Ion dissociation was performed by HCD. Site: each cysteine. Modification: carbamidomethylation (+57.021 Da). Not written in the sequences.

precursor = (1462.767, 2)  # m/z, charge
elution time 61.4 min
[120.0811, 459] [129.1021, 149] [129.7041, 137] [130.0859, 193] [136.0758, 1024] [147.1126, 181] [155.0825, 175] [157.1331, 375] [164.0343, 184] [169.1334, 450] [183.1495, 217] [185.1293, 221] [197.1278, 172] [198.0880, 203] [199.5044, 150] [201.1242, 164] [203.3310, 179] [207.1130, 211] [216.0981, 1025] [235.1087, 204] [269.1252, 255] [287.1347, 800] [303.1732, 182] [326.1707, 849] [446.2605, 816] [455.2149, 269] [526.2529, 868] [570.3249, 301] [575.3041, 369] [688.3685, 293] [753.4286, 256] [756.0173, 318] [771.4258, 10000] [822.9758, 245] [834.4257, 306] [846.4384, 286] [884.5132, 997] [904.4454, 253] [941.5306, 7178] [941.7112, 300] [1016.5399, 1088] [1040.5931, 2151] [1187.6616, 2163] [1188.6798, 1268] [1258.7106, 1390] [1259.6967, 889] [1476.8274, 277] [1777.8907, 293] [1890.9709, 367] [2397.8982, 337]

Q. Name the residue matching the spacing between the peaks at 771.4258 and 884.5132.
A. The step is 113.0874; leucine or isoleucine (L/I) has residue mass 113.0841 and matches it.

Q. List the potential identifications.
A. ALVSQAYTSIIADDFAAFVGLPVEEAVK
Estimated confidence: high, 99%
Lower-ranked matches: -

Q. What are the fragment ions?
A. 147.1126 y1, 446.2605 y4, 575.3041 y5, 771.4258 y7, 884.5132 y8, 941.5306 y9, 1040.5931 y10, 1187.6616 y11, 1258.7106 y12, 1476.8274 y14, 1777.8907 y17, 1890.9709 y18, 185.1293 b2, 570.3249 b6, 834.4257 b8, 129.1021 y1-H2O, 130.0859 y1-NH3, 753.4286 y7-H2O, 904.4454 b9-NH3, 1016.5399 b10-H2O, 157.1331 a2, 169.1334 internal PV-CO, 197.1278 internal PV, 198.0880 internal SQ-H2O, 201.1242 internal SI, 207.1130 internal AY-CO, 216.0981 internal SQ, 235.1087 internal AY, 269.1252 internal SQA-H2O, 287.1347 internal SQA, 326.1707 internal PVE, 455.2149 internal PVEE, 526.2529 internal PVEEA, 120.0811 imm(F), 136.0758 imm(Y)

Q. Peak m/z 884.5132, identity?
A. m/z 884.5132 is y8: the last 8 residues (LPVEEAVK), charge 1+.

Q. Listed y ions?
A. y1, y4, y5, y7, y8, y9, y10, y11, y12, y14, y17 and y18.

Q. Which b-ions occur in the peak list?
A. b2, b6 and b8.